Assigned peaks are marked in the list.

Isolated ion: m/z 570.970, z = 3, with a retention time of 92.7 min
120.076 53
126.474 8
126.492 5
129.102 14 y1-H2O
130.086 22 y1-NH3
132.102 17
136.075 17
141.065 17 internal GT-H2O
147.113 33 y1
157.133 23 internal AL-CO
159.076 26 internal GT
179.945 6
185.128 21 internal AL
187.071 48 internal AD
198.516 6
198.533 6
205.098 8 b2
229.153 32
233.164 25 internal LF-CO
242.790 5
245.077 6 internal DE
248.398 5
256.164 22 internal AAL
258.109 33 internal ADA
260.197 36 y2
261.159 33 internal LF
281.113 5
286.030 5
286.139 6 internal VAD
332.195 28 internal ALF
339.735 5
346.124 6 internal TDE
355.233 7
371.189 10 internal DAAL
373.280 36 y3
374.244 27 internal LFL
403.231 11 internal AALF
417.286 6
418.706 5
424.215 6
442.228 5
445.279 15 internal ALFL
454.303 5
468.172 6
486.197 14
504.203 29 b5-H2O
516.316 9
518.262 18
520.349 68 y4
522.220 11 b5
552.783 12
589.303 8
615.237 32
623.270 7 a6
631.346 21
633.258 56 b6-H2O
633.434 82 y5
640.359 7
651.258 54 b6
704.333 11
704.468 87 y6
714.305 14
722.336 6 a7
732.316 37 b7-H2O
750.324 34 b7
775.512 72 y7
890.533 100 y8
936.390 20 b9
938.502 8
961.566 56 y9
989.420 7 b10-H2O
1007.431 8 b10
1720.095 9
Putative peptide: FGTTDEVADAALFLIK
Confidence: 99%
Lower-ranked matches: none
Chemical formula: C79H123N17O25; Matched intensity: 77%; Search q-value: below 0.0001

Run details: Sample origin: Sordaria macrospora. Sample details: strain: R19027 (wild type); genotype: wild type; genome: PRJNA391581; material: mycelium; time: 7 days; medium: BMM liquid medium; method: trypsin digestion, pH 8. Digestion enzyme: trypsin.